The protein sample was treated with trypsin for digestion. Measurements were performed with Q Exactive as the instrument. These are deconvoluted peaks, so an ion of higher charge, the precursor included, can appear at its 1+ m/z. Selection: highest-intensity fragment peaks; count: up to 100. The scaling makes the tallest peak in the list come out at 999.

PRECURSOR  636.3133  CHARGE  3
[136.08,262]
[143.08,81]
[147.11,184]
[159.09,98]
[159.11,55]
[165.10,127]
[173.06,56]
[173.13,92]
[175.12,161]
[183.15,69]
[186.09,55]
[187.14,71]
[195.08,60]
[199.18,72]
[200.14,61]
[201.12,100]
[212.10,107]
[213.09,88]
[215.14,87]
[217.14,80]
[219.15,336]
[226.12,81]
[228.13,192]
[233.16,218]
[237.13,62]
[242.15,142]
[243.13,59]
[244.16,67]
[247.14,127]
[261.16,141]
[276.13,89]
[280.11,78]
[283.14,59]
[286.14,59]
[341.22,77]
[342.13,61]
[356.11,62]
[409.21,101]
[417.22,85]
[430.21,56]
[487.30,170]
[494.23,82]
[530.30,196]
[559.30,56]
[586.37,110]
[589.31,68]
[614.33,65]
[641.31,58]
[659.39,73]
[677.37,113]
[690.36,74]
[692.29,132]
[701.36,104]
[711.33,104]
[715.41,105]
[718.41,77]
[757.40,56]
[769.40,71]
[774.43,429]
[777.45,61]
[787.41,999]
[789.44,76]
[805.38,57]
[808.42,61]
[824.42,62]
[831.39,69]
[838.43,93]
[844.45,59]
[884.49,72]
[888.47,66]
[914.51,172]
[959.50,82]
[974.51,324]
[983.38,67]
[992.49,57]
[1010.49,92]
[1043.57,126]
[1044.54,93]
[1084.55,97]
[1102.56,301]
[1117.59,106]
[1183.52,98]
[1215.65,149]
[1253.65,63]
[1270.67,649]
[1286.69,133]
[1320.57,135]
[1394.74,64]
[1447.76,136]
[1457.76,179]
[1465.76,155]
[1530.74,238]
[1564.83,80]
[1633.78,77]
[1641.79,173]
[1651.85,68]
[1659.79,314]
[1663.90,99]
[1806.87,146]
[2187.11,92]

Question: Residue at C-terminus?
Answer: It is lysine (K).

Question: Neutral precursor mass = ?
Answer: Subtract 1.00728 from the m/z and multiply the result by 3: 1905.918 Da.

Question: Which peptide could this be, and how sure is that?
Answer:
#1 NPAFMMIESVPTSHAFK: 99%

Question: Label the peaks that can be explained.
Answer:
- 787.41: y7
- 1102.56: y10
- 147.11: y1
- 1215.65: y11
- 692.29: b6
- 212.10: b2
- 1084.55: y10-H2O
- 690.36: y6
- 769.40: y7-H2O
- 589.31: y5
- 195.08: b2-NH3
- 283.14: b3
- 805.38: b7
- 430.21: b4

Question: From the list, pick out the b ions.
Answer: b2, b3, b4, b6 and b7.

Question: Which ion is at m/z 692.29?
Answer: The peak at m/z 692.29 belongs to b6, i.e. the first 6 residues (NPAFMM), charge 1+.